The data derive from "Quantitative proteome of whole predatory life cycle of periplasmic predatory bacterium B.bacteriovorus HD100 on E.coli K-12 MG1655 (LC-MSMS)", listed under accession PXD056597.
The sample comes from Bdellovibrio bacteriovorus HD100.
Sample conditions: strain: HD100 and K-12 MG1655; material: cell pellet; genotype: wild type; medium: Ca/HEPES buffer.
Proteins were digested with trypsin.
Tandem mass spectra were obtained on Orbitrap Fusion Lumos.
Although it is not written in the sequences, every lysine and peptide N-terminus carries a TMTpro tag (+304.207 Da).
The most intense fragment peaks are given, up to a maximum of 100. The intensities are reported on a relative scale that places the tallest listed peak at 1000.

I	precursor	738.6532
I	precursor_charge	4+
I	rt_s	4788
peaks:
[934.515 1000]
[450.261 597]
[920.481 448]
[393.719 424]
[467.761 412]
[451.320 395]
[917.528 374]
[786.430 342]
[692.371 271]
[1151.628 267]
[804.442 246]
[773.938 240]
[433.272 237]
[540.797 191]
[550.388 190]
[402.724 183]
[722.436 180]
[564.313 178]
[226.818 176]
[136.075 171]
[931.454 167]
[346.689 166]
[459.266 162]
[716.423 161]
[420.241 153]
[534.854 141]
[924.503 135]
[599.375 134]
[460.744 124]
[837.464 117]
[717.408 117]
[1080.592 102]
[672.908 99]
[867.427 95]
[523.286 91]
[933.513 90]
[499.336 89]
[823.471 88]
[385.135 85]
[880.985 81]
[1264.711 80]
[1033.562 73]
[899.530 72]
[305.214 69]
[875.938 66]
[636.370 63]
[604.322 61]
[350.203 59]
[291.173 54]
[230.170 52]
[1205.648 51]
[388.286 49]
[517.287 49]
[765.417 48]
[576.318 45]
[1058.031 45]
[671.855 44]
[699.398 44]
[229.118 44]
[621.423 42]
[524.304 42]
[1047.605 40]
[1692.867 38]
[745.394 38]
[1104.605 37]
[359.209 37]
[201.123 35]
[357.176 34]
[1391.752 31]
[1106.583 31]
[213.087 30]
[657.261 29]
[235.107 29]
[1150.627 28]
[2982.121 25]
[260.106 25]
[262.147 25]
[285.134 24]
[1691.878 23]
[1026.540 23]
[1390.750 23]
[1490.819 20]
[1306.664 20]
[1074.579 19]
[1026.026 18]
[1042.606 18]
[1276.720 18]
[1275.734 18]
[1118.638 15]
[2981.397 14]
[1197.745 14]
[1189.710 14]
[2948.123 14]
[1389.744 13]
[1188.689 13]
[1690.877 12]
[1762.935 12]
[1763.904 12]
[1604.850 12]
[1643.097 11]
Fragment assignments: 451.320 y1 | 499.336 y3²⁺ | 534.854 y4²⁺ | 1197.745 y5 | 599.375 y5²⁺ | 672.908 y6²⁺ | 716.423 y7²⁺ | 773.938 y8²⁺ | 823.471 y9²⁺ | 880.985 y10²⁺ | 924.503 y11²⁺ | 433.272 b1 | 564.313 b2 | 692.371 b3 | 920.481 b5 | 1033.562 b6 | 1104.605 b7 | 1306.664 b9 | 357.176 int QLD | 305.214 tag ion
Best match: QMQLDLASDVDSFEANKK - very strong
Molecular formula: C110[13C]21H214N26[15N]6O41S
Explained intensity: 27%
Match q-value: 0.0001
From protein: Chromosome partition protein Smc (smc, Q6MNS9)
Residues: 452-469
Taxon: Bdellovibrio bacteriovorus
Precursor neutral mass: 2950.584 Da